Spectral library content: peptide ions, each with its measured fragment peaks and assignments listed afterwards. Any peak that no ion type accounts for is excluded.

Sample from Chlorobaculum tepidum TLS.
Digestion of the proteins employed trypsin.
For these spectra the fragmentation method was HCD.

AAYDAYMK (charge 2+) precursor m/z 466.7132
278.153(56.32) [y2]
350.135(100.00) [internal-AYD]
441.217(20.00) [y3]
512.254(41.27) [y4]
513.199(18.70) [internal-YDAY]
627.281(62.88) [y5]
790.343(71.64) [y6]
861.381(25.56) [y7]
Posterior probability: 0.99

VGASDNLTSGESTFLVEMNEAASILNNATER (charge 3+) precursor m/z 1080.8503
228.134(11.86) [b3]
229.118(12.16) [internal-VE]
244.093(21.61) [internal-NE]
304.161(11.01) [y2]
315.130(9.75) [internal-NEA]
357.124(9.32) [internal-EMN-H2O]
375.134(12.84) [internal-EMN]
405.209(16.20) [y3]
476.247(14.81) [y4]
527.211(16.43) [b6-NH3]
590.288(15.73) [y5]
640.294(12.24) [b7-NH3]
657.321(12.99) [b7]
704.332(61.62) [y6]
740.355(15.59) [b8-H2O]
741.348(9.21) [b8-NH3]
758.369(12.84) [b8]
817.415(94.87) [y7]
930.501(33.40) [y8]
1017.531(100.00) [y9]
1031.465(16.16) [b11]
1088.569(58.25) [y10]
1159.606(65.33) [y11]
1201.527(18.57) [b13-H2O]
1288.651(26.05) [y12]
1348.599(9.84) [b14-H2O]
1366.614(18.33) [b14]
1402.691(30.20) [y13]
1479.694(11.66) [b15]
1533.740(13.73) [y14]
1645.750(12.66) [y15-NH3]
1662.785(13.42) [y15]
1663.776(16.91) [y15 isotope]
Posterior probability: 0.99

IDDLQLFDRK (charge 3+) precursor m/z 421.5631
201.123(49.25) [a2]
203.066(14.20) [internal-DD-CO]
229.118(16.76) [b2]
231.061(37.64) [internal-DD]
242.150(28.53) [internal-LQ]
303.214(48.18) [y2]
344.146(45.70) [b3]
394.725(11.15) [y6-H2O++]
395.218(21.37) [y6-NH3++]
418.241(24.25) [y3]
565.311(79.90) [y4]
575.299(11.20) [y9++]
678.395(100.00) [y5]
789.430(35.20) [y6-NH3]
806.454(51.33) [y6]
Posterior probability: 0.99

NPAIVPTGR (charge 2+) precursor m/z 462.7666
184.108(15.47) [a2]
195.076(19.86) [b2-NH3]
212.103(43.48) [b2]
265.129(10.55) [b3-H2O]
266.113(24.57) [b3-NH3]
282.181(18.80) [internal-PAI]
283.140(24.28) [b3]
413.214(14.78) [y4-NH3]
430.241(100.00) [y4]
529.309(61.23) [y5]
642.393(74.56) [y6]
713.432(33.08) [y7]
Posterior probability: 0.99